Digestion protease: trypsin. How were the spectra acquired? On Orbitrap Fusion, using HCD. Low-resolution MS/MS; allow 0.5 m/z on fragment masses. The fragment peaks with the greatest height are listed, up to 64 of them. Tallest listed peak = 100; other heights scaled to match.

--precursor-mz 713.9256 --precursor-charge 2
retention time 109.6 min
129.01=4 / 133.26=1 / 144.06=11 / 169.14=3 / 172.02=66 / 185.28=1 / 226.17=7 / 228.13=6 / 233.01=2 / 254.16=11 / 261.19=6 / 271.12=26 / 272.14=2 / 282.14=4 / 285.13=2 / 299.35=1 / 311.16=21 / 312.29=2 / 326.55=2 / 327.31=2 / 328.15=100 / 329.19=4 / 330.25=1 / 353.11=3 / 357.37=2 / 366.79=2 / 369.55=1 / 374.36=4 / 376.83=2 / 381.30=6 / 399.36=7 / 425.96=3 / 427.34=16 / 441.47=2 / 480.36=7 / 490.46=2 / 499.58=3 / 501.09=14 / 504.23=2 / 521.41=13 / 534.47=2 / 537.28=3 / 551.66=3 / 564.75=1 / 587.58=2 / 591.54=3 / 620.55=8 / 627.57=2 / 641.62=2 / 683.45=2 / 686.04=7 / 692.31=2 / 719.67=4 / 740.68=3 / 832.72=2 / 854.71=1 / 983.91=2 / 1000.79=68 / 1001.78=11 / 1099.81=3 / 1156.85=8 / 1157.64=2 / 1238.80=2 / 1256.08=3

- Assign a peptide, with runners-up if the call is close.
  (carb)-QVGVPALVVFLNK (90%)

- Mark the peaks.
  261.19	y2
374.36	y3
521.41	y4
620.55	y5
719.67	y6
832.72	y7
1000.79	y9
501.09	y9++
1099.81	y10
1156.85	y11
172.02	b1
271.12	b2
328.15	b3
427.34	b4
504.23	y4-NH3
1238.80	y12-NH3
254.16	b2-NH3
311.16	b3-NH3
144.06	a1
399.36	a4
1001.78	y9 M+1

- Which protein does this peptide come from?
  Elongation factor Tu (tuf, A0AAX3WDS1), residues 125 to 137 (shared; other genes: 1).